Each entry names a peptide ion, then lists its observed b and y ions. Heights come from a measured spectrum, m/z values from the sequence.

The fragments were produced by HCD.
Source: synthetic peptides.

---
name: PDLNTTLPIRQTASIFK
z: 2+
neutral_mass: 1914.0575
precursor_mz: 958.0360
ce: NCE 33
peak_list:
  147.113: 29  # y1
  213.087: 52  # b2
  294.181: 83  # y2
  326.171: 29  # b3
  407.265: 12  # y3
  440.214: 33  # b4
  494.297: 14  # y4
  541.262: 10  # b5
  565.334: 10  # y5
  642.309: 12  # b6
  666.382: 5  # y6
  675.872: 7  # b12^2
  711.391: 7  # b13^2
  754.907: 19  # b14^2
  755.393: 21  # b7
  794.441: 2  # y7
  795.454: 7  # y14^2
  851.996: 48  # y15^2
  909.510: 10  # y16^2
  950.542: 12  # y8
  1063.626: 2  # y9
  1160.679: 100  # y10
  1273.763: 21  # y11
  1350.738: 5  # b12
  1374.810: 24  # y12
  1421.775: 7  # b13
  1475.858: 12  # y13
  1508.807: 14  # b14
  1589.901: 10  # y14
  1621.891: 14  # b15

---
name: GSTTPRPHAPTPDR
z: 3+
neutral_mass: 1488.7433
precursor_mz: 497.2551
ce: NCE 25
peak_list:
  145.061: 6  # b2
  175.119: 7  # y1
  246.108: 1  # b3
  293.153: 27  # y5^2
  328.672: 6  # y6^2
  347.156: 2  # b4
  387.199: 9  # y3
  417.714: 23  # b8^2
  453.233: 33  # b9^2
  488.246: 3  # y4
  523.778: 2  # y9^2
  552.283: 2  # b11^2
  572.305: 100  # y10^2
  585.299: 54  # y5
  600.310: 1  # b6
  600.810: 2  # b12^2
  622.828: 32  # y11^2
  656.336: 5  # y6
  658.323: 3  # b13^2
  673.352: 32  # y12^2
  834.422: 6  # b8
  905.459: 9  # b9

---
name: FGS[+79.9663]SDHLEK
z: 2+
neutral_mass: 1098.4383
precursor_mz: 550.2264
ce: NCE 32
peak_list:
  147.113: 100  # y1
  205.097: 66  # b2
  263.653: 3  # y4^2
  276.155: 60  # y2
  321.166: 2  # y5^2
  356.110: 4  # b6^2
  364.682: 4  # y6^2
  372.096: 17  # b3
  389.239: 48  # y3
  412.652: 2  # b7^2
  448.181: 11  # y7^2
  476.692: 7  # y8^2
  477.174: 7  # b8^2
  526.298: 71  # y4
  574.154: 6  # b5
  641.325: 27  # y5
  711.213: 8  # b6
  728.357: 46  # y6
  895.356: 14  # y7
  952.377: 14  # y8
  953.340: 10  # b8

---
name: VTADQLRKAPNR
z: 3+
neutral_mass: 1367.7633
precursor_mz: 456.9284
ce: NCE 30
peak_list:
  175.119: 5  # y1
  201.123: 8  # b2
  371.228: 2  # y6^2
  386.215: 3  # y3
  427.770: 2  # y7^2
  456.767: 2  # b8^2
  457.252: 7  # y4
  491.799: 14  # y8^2
  549.312: 12  # y9^2
  584.831: 89  # y10^2
  628.330: 3  # b6
  635.355: 100  # y11^2
  741.448: 2  # y6

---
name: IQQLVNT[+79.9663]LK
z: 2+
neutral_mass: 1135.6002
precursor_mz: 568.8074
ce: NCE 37
peak_list:
  147.113: 27  # y1
  242.150: 100  # b2
  260.197: 27  # y2
  370.208: 29  # b3
  483.293: 3  # b4
  555.254: 27  # y4
  654.322: 38  # y5
  767.406: 34  # y6